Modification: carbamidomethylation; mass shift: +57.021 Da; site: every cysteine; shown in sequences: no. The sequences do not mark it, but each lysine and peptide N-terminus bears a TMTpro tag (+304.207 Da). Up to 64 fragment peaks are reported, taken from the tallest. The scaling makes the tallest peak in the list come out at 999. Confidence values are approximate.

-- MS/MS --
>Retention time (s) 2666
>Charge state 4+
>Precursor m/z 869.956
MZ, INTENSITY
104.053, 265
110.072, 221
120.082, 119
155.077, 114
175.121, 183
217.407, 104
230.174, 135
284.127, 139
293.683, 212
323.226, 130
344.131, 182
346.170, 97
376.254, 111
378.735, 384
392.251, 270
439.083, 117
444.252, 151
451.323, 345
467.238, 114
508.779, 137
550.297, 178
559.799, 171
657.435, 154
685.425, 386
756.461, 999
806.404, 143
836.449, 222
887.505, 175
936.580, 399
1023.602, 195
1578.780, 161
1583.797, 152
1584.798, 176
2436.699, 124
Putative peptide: SPPVAMETASTGMAAVPDALDHSPSSTLK [probable]
Modified residues: only the fixed ones | Elemental formula: C137[13C]14H248N34[15N]4O50S2 | Calculated mass: 3475.7824 Da | Intensity explained: 53% | Bonds covered: 8 of 28 | Protein: Reticulon-1 (Rtn1, Q8K0T0) | Location: 70-98 | Organism: Mus musculus | Neutral mass: 3475.795 Da | Stretches of unproven order: P2-V4, E7-V16, P17-H22, P24-L28
Annotated peaks:
104.053,imm M
110.072,imm H
284.127,int(PDA)
392.251,b1
451.323,y1
657.435,a4
685.425,b4
756.461,b5
836.449,y13²⁺
887.505,b6
936.580,y6
1023.602,y7

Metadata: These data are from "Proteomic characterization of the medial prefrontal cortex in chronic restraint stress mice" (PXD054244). Taxon: Mus musculus. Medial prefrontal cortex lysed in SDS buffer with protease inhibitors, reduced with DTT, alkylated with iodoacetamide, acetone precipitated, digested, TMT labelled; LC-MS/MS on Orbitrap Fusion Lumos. Experimental condition: material: medial prefrontal cortex. The protease here was trypsin. Source instrument: Orbitrap Fusion Lumos.